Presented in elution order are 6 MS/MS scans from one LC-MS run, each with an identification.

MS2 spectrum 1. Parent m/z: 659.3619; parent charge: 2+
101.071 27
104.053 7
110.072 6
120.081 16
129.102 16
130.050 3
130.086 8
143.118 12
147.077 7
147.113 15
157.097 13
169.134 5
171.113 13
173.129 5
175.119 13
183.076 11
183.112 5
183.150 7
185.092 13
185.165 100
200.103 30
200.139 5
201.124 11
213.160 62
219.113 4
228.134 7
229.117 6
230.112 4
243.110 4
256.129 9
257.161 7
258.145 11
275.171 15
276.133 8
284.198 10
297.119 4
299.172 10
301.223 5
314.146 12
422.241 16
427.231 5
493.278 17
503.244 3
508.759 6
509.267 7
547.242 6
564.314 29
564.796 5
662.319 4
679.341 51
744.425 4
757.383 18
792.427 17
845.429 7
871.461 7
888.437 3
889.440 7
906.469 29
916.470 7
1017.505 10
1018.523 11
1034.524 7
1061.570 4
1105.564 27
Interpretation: LVAQNLN[+0.9840]AAFQK (99%)
Peak annotations:
101.071,immonium Q
120.081,immonium F
129.102,y1-H2O
130.086,y1-NH3
143.118,VA-CO internal
147.113,y1
171.113,VA internal
185.165,a2
200.103,AQ internal
200.139,NL-CO internal
201.124,LN[+0.9840]-CO internal
213.160,b2
219.113,AF internal
228.134,NL internal
229.117,LN[+0.9840] internal
243.110,QN internal
257.161,y2-H2O
258.145,y2-NH3
275.171,y2
276.133,FQ internal
284.198,b3
299.172,VAQ internal
314.146,AQN internal
422.241,y3
427.231,AQNL internal
493.278,y4
564.314,y5
662.319,y6-NH3
679.341,y6
792.427,y7
889.440,y8-NH3
906.469,y8
1017.505,y9-NH3
1034.524,y9
1105.564,y10

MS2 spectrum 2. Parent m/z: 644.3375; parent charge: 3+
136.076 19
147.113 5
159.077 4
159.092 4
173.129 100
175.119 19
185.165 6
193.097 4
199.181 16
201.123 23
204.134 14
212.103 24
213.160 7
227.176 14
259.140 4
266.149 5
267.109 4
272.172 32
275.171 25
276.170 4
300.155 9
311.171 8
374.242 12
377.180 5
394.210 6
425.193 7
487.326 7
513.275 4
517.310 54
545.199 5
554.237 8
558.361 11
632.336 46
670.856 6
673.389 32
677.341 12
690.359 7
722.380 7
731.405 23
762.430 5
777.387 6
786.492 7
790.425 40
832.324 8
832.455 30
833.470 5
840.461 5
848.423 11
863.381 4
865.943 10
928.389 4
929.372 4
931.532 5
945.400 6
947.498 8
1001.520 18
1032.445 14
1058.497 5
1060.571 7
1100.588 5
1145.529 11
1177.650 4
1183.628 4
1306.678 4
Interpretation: TVGMVHEYDLLN[+0.9840]ALVAGK (99%)
Peak annotations:
136.076,immonium Y
147.113,y1
173.129,a2
201.123,b2
204.134,y2
275.171,y3
300.155,LN[+0.9840]A internal
374.242,y4
487.326,y5
545.199,HEYD internal
558.361,y6
673.389,y7
722.380,y13^2+
865.943,y16^2+
1032.445,b9
1145.529,b10
1177.650,y11
1306.678,y12

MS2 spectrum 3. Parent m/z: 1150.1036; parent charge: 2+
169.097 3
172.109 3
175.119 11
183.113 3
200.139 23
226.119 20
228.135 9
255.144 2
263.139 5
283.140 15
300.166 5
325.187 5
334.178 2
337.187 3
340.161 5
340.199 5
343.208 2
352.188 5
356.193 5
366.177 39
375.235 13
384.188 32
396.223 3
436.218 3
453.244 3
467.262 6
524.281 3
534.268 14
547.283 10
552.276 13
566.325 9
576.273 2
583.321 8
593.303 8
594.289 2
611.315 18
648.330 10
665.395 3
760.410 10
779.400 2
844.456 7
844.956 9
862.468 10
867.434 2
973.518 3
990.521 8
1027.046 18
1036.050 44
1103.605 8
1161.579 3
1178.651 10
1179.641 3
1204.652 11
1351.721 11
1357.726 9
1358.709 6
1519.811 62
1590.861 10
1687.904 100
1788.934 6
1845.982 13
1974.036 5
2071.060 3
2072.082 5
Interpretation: NLPGAGTPAPAFTLQTLTGDTVR with an M+1 precursor (90%)
Peak annotations:
169.097,PA internal
175.119,y1
200.139,a2
226.119,PGA internal
228.135,b2
283.140,PGAG internal
325.187,b3
337.187,PAPA internal
375.235,y3
384.188,PGAGT internal
436.218,b5-NH3
453.244,b5
547.283,y5
583.321,a7
593.303,b7-H2O
594.289,b7-NH3
611.315,b7
648.330,y6
760.410,y14^2+
779.400,b9
844.456,y16^2+
844.956,y16^2+ M+1
862.468,y8
990.521,y9
1027.046,y21-H2O^2+
1036.050,y21^2+
1103.605,y10
1204.652,y11
1351.721,y12
1519.811,y14
1590.861,y15
1687.904,y16
1788.934,y17
1845.982,y18
1974.036,y20

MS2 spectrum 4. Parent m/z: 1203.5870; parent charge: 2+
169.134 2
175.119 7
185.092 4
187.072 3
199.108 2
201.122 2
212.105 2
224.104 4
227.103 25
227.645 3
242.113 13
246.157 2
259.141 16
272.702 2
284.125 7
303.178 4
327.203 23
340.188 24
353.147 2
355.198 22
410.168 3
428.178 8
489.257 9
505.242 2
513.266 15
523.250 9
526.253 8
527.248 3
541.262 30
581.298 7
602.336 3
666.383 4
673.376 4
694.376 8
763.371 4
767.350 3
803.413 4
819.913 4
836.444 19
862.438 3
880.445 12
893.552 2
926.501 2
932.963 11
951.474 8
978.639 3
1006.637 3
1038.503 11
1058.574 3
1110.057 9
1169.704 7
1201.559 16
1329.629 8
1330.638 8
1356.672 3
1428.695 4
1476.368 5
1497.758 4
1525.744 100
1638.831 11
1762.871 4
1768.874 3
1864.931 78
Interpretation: GEPSGLPELPVQYSDYALWQR with an M+1 precursor (90%)
Peak annotations:
175.119,y1
185.092,PS internal
187.072,b2
199.108,EP-CO internal
224.104,PSG-H2O internal
227.103,EP internal
242.113,PSG internal
284.125,b3
303.178,y2
340.188,LPE internal
353.147,b4-H2O
355.198,PSGL internal
410.168,b5-H2O
428.178,b5
489.257,y3
513.266,a6
523.250,b6-H2O
541.262,b6
581.298,PSGLPE internal
602.336,y4
673.376,y5
763.371,y12^2+
767.350,b8
819.913,y13^2+
836.444,y6
862.438,b9-H2O
880.445,b9
932.963,y15^2+
951.474,y7
1038.503,y8
1110.057,y19^2+
1201.559,y9
1329.629,y10
1330.638,y10 M+1
1428.695,y11
1525.744,y12
1638.831,y13
1864.931,y15

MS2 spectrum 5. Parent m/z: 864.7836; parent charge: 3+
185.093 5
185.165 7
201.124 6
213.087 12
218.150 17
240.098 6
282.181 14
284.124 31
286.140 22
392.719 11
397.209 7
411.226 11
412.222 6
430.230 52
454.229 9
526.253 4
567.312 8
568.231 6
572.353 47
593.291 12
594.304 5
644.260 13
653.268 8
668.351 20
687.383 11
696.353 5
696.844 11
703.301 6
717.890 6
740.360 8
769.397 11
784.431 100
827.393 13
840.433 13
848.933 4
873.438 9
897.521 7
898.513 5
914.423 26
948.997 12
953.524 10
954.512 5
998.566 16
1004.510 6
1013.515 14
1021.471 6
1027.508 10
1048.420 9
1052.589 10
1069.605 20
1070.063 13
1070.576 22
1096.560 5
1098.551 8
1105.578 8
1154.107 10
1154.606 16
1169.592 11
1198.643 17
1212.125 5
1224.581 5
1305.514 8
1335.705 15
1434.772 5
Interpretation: VADPALESLFDVHEATLPN[+0.9840]GLQVR (99%)
Peak annotations:
185.093,DP-CO internal
201.124,SL internal
213.087,DP internal
282.181,PAL internal
284.124,ADP internal
286.140,b3
392.719,y7^2+
397.209,DPAL internal
411.226,PALE internal
454.229,b5
567.312,b6
572.353,y5
668.351,y12^2+
687.383,y6
696.353,b7
717.890,y13^2+
784.431,y7
840.433,y15-NH3^2+
848.933,y15^2+
897.521,y8
948.997,y17^2+
998.566,y9
1004.510,y18-H2O^2+
1013.515,y18^2+
1069.605,y10
1070.063,y19^2+
1096.560,y20-H2O^2+
1105.578,y20^2+
1154.107,y21^2+
1154.606,y21^2+ M+1
1198.643,y11
1335.705,y12
1434.772,y13

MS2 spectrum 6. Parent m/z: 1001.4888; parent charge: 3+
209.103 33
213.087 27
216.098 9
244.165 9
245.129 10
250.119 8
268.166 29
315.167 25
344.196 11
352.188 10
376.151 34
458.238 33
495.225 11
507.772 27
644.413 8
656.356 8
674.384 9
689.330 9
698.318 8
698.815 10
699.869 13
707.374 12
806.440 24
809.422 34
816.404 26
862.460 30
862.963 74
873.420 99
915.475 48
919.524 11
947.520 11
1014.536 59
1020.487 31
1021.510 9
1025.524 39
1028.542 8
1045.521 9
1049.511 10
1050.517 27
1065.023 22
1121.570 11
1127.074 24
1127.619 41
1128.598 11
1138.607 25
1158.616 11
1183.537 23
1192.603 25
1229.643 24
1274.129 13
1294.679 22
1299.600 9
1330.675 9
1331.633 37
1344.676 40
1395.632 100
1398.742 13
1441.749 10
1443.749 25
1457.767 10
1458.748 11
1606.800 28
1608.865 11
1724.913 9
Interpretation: AHPPGADGLVVITTNYPDYFPFM[+15.9949]TYAK with an M+1 precursor (90%)
Peak annotations:
209.103,b2
213.087,PD internal
216.098,TN internal
245.129,FP internal
376.151,YPD internal
458.238,b10^2+
507.772,b11^2+
656.356,b14-H2O^2+
698.318,y11^2+
698.815,y11^2+ M+1
809.422,y7-CH4SO
816.404,b9
873.420,y7
915.475,b10
1014.536,b11
1020.487,y8
1065.023,b20^2+
1127.619,b12
1183.537,y9
1331.633,y11-CH4SO
1395.632,y11
1443.749,b15

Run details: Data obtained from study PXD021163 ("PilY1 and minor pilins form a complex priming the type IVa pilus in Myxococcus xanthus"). The specimen is from Myxococcus xanthus DK 1622. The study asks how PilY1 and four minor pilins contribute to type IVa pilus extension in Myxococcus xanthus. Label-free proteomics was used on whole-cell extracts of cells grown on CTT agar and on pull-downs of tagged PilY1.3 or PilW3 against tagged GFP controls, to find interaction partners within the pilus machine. Cells lysed in 2% SLS at 95 °C, reduced (TCEP), alkylated (iodoacetamide), acetone precipitated, trypsin digested, C18 desalted; nanoLC C18 120 min gradient on Q Exactive Plus, data-dependent MS/MS, label-free quantification (iBAQ). Conditions of this sample: strain: DK1622 derivative. Digestion was done with trypsin.